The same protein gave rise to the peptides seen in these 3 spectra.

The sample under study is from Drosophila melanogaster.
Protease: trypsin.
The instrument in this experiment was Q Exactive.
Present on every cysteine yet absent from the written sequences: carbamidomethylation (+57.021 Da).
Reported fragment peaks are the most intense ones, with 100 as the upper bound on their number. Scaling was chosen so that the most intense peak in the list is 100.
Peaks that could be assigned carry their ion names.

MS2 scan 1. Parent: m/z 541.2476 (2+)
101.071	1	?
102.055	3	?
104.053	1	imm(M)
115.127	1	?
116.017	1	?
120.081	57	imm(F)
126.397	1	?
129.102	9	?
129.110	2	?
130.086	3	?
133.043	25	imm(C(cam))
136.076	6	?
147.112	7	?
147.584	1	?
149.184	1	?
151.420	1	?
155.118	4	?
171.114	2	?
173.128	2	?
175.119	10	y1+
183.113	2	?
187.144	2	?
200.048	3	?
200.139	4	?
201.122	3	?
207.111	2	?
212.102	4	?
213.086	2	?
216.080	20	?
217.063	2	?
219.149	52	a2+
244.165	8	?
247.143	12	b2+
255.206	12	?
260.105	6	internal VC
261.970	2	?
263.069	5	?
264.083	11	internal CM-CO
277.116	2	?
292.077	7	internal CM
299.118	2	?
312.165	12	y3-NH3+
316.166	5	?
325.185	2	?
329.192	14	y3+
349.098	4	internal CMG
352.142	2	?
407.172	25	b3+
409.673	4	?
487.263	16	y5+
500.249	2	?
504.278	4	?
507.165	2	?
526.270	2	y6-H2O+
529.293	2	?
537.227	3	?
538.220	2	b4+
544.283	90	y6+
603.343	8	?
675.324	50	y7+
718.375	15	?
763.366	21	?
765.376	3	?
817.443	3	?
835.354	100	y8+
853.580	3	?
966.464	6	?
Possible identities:
1. FVCMGGTPGR [99%]

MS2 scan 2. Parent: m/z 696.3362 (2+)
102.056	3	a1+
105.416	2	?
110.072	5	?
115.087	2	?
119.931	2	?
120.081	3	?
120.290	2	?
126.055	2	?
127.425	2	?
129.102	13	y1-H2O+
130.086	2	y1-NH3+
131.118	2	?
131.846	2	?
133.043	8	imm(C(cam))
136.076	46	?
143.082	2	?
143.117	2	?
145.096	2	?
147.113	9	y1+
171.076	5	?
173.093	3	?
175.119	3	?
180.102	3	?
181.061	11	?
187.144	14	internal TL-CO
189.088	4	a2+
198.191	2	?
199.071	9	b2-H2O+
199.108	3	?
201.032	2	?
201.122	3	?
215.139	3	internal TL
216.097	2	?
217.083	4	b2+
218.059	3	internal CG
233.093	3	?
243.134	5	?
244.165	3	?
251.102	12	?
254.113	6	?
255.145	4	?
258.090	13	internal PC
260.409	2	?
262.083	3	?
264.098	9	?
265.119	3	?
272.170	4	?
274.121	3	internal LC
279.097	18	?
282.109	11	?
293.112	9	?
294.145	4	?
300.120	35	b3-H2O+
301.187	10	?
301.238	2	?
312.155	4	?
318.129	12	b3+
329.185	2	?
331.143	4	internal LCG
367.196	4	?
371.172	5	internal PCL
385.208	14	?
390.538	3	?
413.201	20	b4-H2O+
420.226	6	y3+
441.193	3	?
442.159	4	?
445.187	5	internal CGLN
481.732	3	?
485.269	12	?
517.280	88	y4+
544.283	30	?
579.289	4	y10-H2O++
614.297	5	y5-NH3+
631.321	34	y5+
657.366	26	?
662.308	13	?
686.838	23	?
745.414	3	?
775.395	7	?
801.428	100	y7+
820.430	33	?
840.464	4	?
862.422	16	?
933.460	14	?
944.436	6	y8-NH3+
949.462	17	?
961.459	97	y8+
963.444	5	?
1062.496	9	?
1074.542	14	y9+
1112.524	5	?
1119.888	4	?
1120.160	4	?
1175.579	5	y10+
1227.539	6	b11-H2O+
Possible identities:
1. ESTLCGLNPCLK [99%]
Probably co-isolated: YDYEYLGNTPR [z=2] - y1+ 175.119, y2+ 272.170, b2+ 279.097, b3+ 442.159, y5+ 544.283, y6+ 657.366, y7+ 820.430

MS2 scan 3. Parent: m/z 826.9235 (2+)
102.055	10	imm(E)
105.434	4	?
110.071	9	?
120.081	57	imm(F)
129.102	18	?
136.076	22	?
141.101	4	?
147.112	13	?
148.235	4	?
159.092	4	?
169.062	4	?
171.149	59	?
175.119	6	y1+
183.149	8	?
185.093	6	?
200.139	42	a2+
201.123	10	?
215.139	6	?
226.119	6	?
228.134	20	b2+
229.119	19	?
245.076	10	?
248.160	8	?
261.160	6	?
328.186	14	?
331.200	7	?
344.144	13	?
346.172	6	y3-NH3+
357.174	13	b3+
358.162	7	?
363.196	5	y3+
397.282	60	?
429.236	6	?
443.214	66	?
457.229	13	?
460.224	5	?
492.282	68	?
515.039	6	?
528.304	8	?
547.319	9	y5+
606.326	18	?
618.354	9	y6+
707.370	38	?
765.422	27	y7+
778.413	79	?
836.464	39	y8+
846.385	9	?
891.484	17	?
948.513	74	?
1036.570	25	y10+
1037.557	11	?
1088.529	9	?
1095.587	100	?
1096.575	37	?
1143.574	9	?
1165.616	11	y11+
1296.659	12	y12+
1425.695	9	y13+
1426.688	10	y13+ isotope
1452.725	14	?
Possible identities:
1. NIEMESLAFAALTSR [90%]
Probably co-isolated: VVEDIFGIATNPFTK [z=2] - y1+ 147.112, y2+ 248.160, b3+ 328.186, b4+ 443.214, y4+ 492.282, y5+ 606.326, y6+ 707.370, y8+ 891.484, y9+ 948.513, y13+ 1452.725

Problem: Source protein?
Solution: Uridine phosphorylase (Dmel\CG3788, Q8T8S2).

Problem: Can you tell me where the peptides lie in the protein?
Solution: ESTLCGLNPCLK (50-61), FVCMGGTPGR (89-98), NIEMESLAFAALTSR (282-296).

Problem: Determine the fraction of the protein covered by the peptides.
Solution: 10% of the protein: 37 of 378 residues.